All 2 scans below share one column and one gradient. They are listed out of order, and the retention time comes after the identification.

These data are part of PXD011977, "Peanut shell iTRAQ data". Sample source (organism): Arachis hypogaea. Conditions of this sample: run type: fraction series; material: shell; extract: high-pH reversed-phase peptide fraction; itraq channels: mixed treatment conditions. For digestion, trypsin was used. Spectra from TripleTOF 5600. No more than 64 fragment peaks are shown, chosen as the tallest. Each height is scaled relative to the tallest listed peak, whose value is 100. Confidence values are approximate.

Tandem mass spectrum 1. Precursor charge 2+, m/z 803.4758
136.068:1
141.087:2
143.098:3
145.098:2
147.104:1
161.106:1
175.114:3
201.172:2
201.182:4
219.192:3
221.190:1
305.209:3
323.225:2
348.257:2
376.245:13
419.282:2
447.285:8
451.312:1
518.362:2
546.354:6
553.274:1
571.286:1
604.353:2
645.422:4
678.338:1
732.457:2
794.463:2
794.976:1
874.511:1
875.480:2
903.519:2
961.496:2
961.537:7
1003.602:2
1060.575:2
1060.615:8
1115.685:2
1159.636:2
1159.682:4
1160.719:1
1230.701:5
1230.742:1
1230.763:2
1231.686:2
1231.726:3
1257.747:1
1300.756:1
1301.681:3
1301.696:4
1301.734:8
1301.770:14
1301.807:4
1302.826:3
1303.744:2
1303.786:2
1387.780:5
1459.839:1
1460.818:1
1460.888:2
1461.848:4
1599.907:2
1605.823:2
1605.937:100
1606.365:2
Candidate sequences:
* (+304.21)-AAVVSGNVLTSQR | 0.99
Explained peaks: a1 = 348.257; b1 = 376.245; b2 = 447.285; a3 = 518.362; b3 = 546.354; y5 = 604.353; b4 = 645.422; b5 = 732.457; p-H2O++ = 794.463; b7 = 903.519; y9 = 961.496; y10 = 1060.575; b9 = 1115.685; y11 = 1159.636; y12 = 1230.701; b11 = 1303.744
RT: 16.4 min

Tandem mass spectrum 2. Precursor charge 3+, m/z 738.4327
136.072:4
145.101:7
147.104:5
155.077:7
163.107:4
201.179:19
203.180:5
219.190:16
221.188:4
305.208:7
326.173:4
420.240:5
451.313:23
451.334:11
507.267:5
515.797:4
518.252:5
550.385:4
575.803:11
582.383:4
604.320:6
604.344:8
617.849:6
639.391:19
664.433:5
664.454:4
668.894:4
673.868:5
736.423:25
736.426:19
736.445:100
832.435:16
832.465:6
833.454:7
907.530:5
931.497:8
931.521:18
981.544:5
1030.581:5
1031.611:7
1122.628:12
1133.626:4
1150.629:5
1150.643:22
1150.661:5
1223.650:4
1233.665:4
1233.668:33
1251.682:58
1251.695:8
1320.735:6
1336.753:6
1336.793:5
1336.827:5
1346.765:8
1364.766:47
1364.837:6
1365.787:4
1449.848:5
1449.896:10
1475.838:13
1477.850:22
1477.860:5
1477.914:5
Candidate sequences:
* (+304.21)-RFGLEGGETLIPGMK(+304.21) | 0.99
Explained peaks: y1 = 451.313; b8++ = 575.803; y3 = 639.391; b10-H2O++ = 673.868; y4 = 736.426; b5 = 907.530; a8 = 1122.628; b8 = 1150.629; b9-H2O = 1233.665; b9 = 1251.682; b10-H2O = 1346.765; b10 = 1364.766; a11 = 1449.848; b11 = 1477.850
RT: 27.7 min